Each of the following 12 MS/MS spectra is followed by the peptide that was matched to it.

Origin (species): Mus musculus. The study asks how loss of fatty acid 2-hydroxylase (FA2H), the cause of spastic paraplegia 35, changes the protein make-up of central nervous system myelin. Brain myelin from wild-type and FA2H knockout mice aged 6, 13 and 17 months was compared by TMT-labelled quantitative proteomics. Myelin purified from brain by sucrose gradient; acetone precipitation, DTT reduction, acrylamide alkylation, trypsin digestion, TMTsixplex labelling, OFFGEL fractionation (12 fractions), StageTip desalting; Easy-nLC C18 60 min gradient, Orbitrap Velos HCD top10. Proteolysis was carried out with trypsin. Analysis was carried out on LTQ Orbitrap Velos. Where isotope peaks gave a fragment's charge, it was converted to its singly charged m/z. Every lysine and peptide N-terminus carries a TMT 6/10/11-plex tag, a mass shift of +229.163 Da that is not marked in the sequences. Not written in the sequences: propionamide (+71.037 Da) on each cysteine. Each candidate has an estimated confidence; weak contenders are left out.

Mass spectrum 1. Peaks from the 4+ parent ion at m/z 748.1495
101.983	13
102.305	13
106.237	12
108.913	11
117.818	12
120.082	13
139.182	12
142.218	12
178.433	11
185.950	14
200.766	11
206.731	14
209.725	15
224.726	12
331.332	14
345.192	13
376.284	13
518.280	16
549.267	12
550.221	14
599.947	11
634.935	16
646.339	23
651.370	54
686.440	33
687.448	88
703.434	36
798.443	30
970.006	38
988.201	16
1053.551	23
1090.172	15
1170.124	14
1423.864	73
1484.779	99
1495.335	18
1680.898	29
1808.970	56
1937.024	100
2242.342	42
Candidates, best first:
1) TTSFAESCKPVQQPSAFGSMK - 90%
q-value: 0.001
Interpreted peaks:
101.983	13	?
102.305	13	?
106.237	12	?
108.913	11	?
117.818	12	?
120.082	13	imm F
139.182	12	?
142.218	12	?
178.433	11	?
185.950	14	?
200.766	11	?
206.731	14	?
209.725	15	?
224.726	12	?
331.332	14	?
345.192	13	?
376.284	13	?
518.280	16	y8-H2O^2
549.267	12	?
550.221	14	?
599.947	11	?
634.935	16	?
646.339	23	y10-H2O^2
651.370	54	y4
686.440	33	?
687.448	88	?
703.434	36	?
798.443	30	y5
970.006	38	?
988.201	16	?
1053.551	23	y8
1090.172	15	?
1170.124	14	b17^2
1423.864	73	?
1484.779	99	b9
1495.335	18	?
1680.898	29	b11
1808.970	56	b12
1937.024	100	b13
2242.342	42	?

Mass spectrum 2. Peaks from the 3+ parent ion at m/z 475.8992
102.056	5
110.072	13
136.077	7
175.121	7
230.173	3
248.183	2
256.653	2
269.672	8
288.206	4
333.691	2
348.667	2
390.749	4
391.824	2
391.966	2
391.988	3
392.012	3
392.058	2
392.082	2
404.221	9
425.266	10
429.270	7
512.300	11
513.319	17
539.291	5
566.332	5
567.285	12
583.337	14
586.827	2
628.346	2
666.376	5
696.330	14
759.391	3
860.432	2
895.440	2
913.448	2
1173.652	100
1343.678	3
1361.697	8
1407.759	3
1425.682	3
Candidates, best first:
1) CYEM[Oxidation]ASHLR - 99%
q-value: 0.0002
Interpreted peaks:
102.056	5	imm E
110.072	13	imm H
136.077	7	imm Y
175.121	7	y1
230.173	3	intact tag
248.183	2	?
256.653	2	y4^2
269.672	8	?
288.206	4	y2
333.691	2	?
348.667	2	?
390.749	4	?
391.824	2	?
391.966	2	?
391.988	3	?
392.012	3	?
392.058	2	?
392.082	2	?
404.221	9	b1
425.266	10	y3
429.270	7	?
512.300	11	y4
513.319	17	?
539.291	5	a2
566.332	5	?
567.285	12	b2
583.337	14	y5
586.827	2	?
628.346	2	?
666.376	5	y6-CH4SO
696.330	14	b3
759.391	3	?
860.432	2	?
895.440	2	?
913.448	2	?
1173.652	100	?
1343.678	3	?
1361.697	8	?
1407.759	3	?
1425.682	3	?

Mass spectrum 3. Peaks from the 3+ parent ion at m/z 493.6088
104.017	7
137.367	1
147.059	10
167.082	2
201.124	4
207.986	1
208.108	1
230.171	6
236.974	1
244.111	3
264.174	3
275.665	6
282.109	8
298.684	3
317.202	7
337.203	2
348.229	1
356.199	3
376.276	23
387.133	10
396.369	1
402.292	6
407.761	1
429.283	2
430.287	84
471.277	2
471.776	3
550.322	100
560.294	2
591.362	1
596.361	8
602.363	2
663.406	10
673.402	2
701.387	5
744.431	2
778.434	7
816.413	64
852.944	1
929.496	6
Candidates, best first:
1) SLPCDICK - 99%
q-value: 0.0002
Interpreted peaks:
104.017	7	?
137.367	1	?
147.059	10	?
167.082	2	?
201.124	4	?
207.986	1	?
208.108	1	?
230.171	6	intact tag
236.974	1	?
244.111	3	?
264.174	3	?
275.665	6	y2^2
282.109	8	?
298.684	3	?
317.202	7	b1
337.203	2	?
348.229	1	?
356.199	3	?
376.276	23	y1
387.133	10	int(PCD)
396.369	1	?
402.292	6	a2
407.761	1	?
429.283	2	?
430.287	84	b2
471.277	2	?
471.776	3	?
550.322	100	y2
560.294	2	?
591.362	1	?
596.361	8	?
602.363	2	?
663.406	10	y3
673.402	2	?
701.387	5	b4
744.431	2	?
778.434	7	y4
816.413	64	b5
852.944	1	?
929.496	6	b6

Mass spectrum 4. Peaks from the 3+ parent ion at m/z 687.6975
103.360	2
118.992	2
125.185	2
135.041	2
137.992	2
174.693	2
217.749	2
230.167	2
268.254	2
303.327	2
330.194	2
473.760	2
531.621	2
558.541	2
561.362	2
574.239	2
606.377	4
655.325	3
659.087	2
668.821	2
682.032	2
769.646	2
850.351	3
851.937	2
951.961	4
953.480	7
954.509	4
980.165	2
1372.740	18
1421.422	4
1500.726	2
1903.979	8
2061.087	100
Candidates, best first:
1) EDCSDEKVYSK - 90%
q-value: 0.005
Interpreted peaks:
103.360	2	?
118.992	2	?
125.185	2	?
135.041	2	?
137.992	2	?
174.693	2	?
217.749	2	?
230.167	2	?
268.254	2	?
303.327	2	?
330.194	2	?
473.760	2	?
531.621	2	?
558.541	2	?
561.362	2	?
574.239	2	?
606.377	4	y6^2
655.325	3	?
659.087	2	?
668.821	2	b7^2
682.032	2	prec-NH3^3
769.646	2	?
850.351	3	b5
851.937	2	y10^2
951.961	4	?
953.480	7	?
954.509	4	?
980.165	2	?
1372.740	18	?
1421.422	4	?
1500.726	2	?
1903.979	8	?
2061.087	100	prec

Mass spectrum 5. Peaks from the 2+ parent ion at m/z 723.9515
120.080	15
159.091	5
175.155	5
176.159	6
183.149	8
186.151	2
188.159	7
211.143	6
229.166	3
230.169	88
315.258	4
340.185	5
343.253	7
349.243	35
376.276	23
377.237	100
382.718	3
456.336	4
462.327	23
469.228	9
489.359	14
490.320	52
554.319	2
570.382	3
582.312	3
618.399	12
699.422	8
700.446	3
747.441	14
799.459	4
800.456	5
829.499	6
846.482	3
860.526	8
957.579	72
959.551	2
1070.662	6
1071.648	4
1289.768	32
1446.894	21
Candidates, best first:
1) FIPLEELK - 99%
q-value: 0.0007
Interpreted peaks:
120.080	15	imm F
159.091	5	?
175.155	5	?
176.159	6	?
183.149	8	int(IP-CO)
186.151	2	?
188.159	7	?
211.143	6	int(IP)
229.166	3	?
230.169	88	intact tag
315.258	4	?
340.185	5	int(PLE)
343.253	7	?
349.243	35	a1
376.276	23	y1
377.237	100	b1
382.718	3	?
456.336	4	?
462.327	23	a2
469.228	9	int(PLEE)
489.359	14	y2
490.320	52	b2
554.319	2	?
570.382	3	?
582.312	3	int(PLEEL)
618.399	12	y3
699.422	8	?
700.446	3	?
747.441	14	y4
799.459	4	?
800.456	5	?
829.499	6	b5
846.482	3	?
860.526	8	y5
957.579	72	y6
959.551	2	?
1070.662	6	y7
1071.648	4	?
1289.768	32	?
1446.894	21	prec

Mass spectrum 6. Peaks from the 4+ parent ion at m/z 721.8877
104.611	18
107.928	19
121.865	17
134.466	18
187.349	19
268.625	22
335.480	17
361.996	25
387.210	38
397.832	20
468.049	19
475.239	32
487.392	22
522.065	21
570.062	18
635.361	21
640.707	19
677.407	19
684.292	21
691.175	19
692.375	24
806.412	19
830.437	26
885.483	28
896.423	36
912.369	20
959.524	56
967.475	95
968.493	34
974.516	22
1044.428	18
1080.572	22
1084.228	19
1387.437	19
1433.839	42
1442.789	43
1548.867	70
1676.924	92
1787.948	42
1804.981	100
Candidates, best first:
1) YLECSALQQDGVKEVFAEAVR - 90%
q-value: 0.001
Interpreted peaks:
104.611	18	?
107.928	19	?
121.865	17	?
134.466	18	?
187.349	19	?
268.625	22	?
335.480	17	?
361.996	25	?
387.210	38	?
397.832	20	?
468.049	19	?
475.239	32	?
487.392	22	?
522.065	21	?
570.062	18	?
635.361	21	b3
640.707	19	?
677.407	19	?
684.292	21	?
691.175	19	?
692.375	24	y6
806.412	19	?
830.437	26	?
885.483	28	?
896.423	36	?
912.369	20	?
959.524	56	y15^2
967.475	95	b6
968.493	34	?
974.516	22	b13-NH3^2
1044.428	18	?
1080.572	22	b7
1084.228	19	?
1387.437	19	?
1433.839	42	y11
1442.789	43	?
1548.867	70	y12
1676.924	92	y13
1787.948	42	y14-NH3
1804.981	100	y14

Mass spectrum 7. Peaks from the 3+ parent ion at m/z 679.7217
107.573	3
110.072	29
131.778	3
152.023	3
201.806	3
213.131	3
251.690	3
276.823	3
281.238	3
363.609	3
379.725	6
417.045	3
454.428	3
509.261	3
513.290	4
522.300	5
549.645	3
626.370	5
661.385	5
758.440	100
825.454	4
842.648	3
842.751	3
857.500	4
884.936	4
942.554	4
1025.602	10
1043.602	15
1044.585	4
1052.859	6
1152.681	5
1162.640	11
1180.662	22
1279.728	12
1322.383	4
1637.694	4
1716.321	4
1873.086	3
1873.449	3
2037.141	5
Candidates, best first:
1) IGSLDNITHVPGGGNK - 90%
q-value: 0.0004
Interpreted peaks:
107.573	3	?
110.072	29	imm H
131.778	3	?
152.023	3	?
201.806	3	?
213.131	3	?
251.690	3	?
276.823	3	?
281.238	3	?
363.609	3	?
379.725	6	y6^2
417.045	3	?
454.428	3	?
509.261	3	?
513.290	4	?
522.300	5	?
549.645	3	?
626.370	5	?
661.385	5	y5
758.440	100	y6
825.454	4	?
842.648	3	?
842.751	3	?
857.500	4	y7
884.936	4	?
942.554	4	b7
1025.602	10	b8-H2O
1043.602	15	b8
1044.585	4	?
1052.859	6	?
1152.681	5	?
1162.640	11	b9-H2O
1180.662	22	b9
1279.728	12	b10
1322.383	4	?
1637.694	4	?
1716.321	4	?
1873.086	3	?
1873.449	3	?
2037.141	5	?

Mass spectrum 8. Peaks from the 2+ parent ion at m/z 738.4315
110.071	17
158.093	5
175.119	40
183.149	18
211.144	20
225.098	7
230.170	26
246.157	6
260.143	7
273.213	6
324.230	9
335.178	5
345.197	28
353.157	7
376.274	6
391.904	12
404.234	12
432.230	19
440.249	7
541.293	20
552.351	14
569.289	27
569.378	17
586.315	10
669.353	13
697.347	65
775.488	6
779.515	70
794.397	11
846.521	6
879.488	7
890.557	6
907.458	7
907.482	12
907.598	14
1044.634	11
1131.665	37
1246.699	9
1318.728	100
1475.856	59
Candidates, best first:
1) DSHQPLPLLAR - 99%
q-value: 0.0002
Interpreted peaks:
110.071	17	imm H
158.093	5	y1-NH3
175.119	40	y1
183.149	18	int(PL-CO)
211.144	20	int(PL)
225.098	7	int(SH)
230.170	26	intact tag
246.157	6	y2
260.143	7	?
273.213	6	?
324.230	9	int(LPL)
335.178	5	?
345.197	28	b1
353.157	7	int(SHQ)
376.274	6	?
391.904	12	?
404.234	12	a2
432.230	19	b2
440.249	7	?
541.293	20	a3
552.351	14	y5-NH3
569.289	27	b3
569.378	17	y5
586.315	10	?
669.353	13	a4
697.347	65	b4
775.488	6	?
779.515	70	y7
794.397	11	b5
846.521	6	?
879.488	7	a6
890.557	6	?
907.458	7	?
907.482	12	b6
907.598	14	?
1044.634	11	y9
1131.665	37	y10
1246.699	9	?
1318.728	100	?
1475.856	59	prec

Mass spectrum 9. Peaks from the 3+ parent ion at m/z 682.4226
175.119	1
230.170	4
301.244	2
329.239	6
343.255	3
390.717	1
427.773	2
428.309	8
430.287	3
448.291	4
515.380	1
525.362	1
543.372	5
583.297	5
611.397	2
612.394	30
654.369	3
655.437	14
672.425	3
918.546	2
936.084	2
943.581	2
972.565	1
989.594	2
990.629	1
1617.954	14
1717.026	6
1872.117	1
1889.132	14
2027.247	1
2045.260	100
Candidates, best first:
1) VVPFISAIASAEVKR - 99%
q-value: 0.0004
Interpreted peaks:
175.119	1	y1
230.170	4	intact tag
301.244	2	a1
329.239	6	b1
343.255	3	?
390.717	1	?
427.773	2	?
428.309	8	b2
430.287	3	?
448.291	4	?
515.380	1	?
525.362	1	b3
543.372	5	?
583.297	5	?
611.397	2	?
612.394	30	?
654.369	3	?
655.437	14	?
672.425	3	b4
918.546	2	y6
936.084	2	b14^2
943.581	2	b7
972.565	1	y7-NH3
989.594	2	y7
990.629	1	?
1617.954	14	y13
1717.026	6	y14
1872.117	1	?
1889.132	14	?
2027.247	1	?
2045.260	100	prec

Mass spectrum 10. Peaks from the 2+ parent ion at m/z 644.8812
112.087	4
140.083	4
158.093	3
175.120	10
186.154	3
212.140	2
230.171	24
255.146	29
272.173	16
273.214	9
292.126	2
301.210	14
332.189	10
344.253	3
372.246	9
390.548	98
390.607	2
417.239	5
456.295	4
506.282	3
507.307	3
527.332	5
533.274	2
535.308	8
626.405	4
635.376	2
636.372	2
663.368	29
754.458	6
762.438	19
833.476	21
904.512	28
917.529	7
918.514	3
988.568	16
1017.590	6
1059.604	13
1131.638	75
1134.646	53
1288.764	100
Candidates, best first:
1) AAYQVAALPR - 99%
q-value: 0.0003
Interpreted peaks:
112.087	4	imm R-NH3
140.083	4	?
158.093	3	y1-NH3
175.120	10	y1
186.154	3	?
212.140	2	?
230.171	24	intact tag
255.146	29	y2-NH3
272.173	16	y2
273.214	9	a1
292.126	2	?
301.210	14	b1
332.189	10	?
344.253	3	a2
372.246	9	b2
390.548	98	?
390.607	2	?
417.239	5	?
456.295	4	y4
506.282	3	?
507.307	3	?
527.332	5	y5
533.274	2	?
535.308	8	b3
626.405	4	y6
635.376	2	a4
636.372	2	prec-NH3^2
663.368	29	b4
754.458	6	y7
762.438	19	b5
833.476	21	b6
904.512	28	b7
917.529	7	y8
918.514	3	?
988.568	16	y9
1017.590	6	b8
1059.604	13	?
1131.638	75	?
1134.646	53	?
1288.764	100	prec

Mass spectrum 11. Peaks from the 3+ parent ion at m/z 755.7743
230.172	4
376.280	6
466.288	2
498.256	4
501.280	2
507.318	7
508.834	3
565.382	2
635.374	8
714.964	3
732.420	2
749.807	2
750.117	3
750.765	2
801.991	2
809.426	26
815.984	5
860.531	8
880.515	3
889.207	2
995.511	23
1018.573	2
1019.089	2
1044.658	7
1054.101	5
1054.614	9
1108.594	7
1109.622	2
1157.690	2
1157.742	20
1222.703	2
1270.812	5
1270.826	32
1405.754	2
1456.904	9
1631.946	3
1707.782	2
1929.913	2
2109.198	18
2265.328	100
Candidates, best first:
1) SAKDALLLWCQMK - 99%
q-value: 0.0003
Interpreted peaks:
230.172	4	intact tag
376.280	6	y1
466.288	2	b5^2
498.256	4	y5^2
501.280	2	?
507.318	7	y2
508.834	3	?
565.382	2	?
635.374	8	y3
714.964	3	?
732.420	2	?
749.807	2	?
750.117	3	prec-NH3^3
750.765	2	?
801.991	2	?
809.426	26	y4
815.984	5	b10^2
860.531	8	b4
880.515	3	?
889.207	2	?
995.511	23	y5
1018.573	2	?
1019.089	2	?
1044.658	7	b6
1054.101	5	?
1054.614	9	?
1108.594	7	y6
1109.622	2	?
1157.690	2	?
1157.742	20	b7
1222.703	2	?
1270.812	5	b8
1270.826	32	?
1405.754	2	?
1456.904	9	b9
1631.946	3	?
1707.782	2	?
1929.913	2	?
2109.198	18	?
2265.328	100	prec

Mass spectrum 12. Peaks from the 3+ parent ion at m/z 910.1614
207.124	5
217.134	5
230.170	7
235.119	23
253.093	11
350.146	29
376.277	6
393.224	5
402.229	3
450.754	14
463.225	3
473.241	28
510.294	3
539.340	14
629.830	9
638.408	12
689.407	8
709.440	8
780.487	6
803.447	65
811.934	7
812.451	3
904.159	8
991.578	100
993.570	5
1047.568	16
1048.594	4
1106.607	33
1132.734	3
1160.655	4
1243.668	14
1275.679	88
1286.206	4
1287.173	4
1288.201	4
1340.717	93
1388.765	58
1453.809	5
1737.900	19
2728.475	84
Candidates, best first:
1) IGSTTNPFLDIPHDPNAAVYK - 99%
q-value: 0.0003
Interpreted peaks:
207.124	5	int(PH-CO)
217.134	5	?
230.170	7	intact tag
235.119	23	int(PH)
253.093	11	int(HD)
350.146	29	int(PHD)
376.277	6	y1
393.224	5	?
402.229	3	?
450.754	14	?
463.225	3	?
473.241	28	int(PFLD)
510.294	3	?
539.340	14	y2
629.830	9	?
638.408	12	y3
689.407	8	b5
709.440	8	y4
780.487	6	y5
803.447	65	b6
811.934	7	b13^2
812.451	3	?
904.159	8	prec-H2O^3
991.578	100	y7
993.570	5	?
1047.568	16	b8
1048.594	4	?
1106.607	33	y8
1132.734	3	?
1160.655	4	b9
1243.668	14	y9
1275.679	88	b10
1286.206	4	?
1287.173	4	?
1288.201	4	?
1340.717	93	y10
1388.765	58	b11
1453.809	5	y11
1737.900	19	b14
2728.475	84	prec